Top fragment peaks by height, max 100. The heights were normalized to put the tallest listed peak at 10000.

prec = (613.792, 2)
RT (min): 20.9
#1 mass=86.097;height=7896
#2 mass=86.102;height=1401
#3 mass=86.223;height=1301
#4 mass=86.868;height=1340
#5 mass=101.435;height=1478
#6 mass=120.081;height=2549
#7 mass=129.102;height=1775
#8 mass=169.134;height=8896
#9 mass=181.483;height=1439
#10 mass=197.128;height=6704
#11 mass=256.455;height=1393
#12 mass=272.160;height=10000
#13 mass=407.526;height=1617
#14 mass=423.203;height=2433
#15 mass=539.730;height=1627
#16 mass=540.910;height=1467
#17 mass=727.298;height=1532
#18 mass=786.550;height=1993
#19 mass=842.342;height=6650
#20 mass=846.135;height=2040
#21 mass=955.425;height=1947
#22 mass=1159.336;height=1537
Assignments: -
ID: no peptide assigned
Measured neutral mass: 1225.569 Da

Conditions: The sample: organism: none (cell-free translation system, Escherichia coli components); material: cell-free translation products (peptides). The proteins had been digested by trypsin. Fragment spectra were generated by HCD and measured on Q Exactive.